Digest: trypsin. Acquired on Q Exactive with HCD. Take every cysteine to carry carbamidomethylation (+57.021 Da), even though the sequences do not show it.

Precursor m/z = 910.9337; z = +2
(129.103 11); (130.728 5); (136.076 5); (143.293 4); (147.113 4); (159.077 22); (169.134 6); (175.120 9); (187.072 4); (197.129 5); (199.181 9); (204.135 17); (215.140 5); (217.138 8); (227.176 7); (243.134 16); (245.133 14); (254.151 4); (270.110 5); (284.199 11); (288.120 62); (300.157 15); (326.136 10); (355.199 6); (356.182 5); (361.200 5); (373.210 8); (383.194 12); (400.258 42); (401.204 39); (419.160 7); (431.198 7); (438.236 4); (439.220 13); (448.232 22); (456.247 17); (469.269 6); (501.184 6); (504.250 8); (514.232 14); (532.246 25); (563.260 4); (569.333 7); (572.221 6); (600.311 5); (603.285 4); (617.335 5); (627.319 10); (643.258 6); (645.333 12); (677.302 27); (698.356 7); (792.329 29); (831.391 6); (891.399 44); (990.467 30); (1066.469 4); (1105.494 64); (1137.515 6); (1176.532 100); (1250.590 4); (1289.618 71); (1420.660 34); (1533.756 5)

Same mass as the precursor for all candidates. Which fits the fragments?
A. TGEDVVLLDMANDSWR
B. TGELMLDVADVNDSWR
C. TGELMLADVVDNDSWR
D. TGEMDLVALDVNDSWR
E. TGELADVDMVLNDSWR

C
b and y ions matched: 8 for A, 15 for B, 18 for C, 10 for D and 10 for E.

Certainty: 0.99
Identified fragments:
159.077: b2
175.120: y1
187.072: GE internal
215.140: EL-28 internal
217.138: LM-28 internal
243.134: EL internal
245.133: LM internal
270.110: b3-18
288.120: b3
300.157: GEL internal
361.200: y2
373.210: a4
383.194: b4-18
401.204: b4
431.198: GELM internal
448.232: y3
504.250: a5
514.232: b5-18
532.246: b5
563.260: y4
617.335: a6
627.319: b6-18
645.333: b6
677.302: y5
698.356: b7-18
792.329: y6
831.391: b8
891.399: y7
990.467: y8
1105.494: y9
1176.532: y10
1289.618: y11
1420.660: y12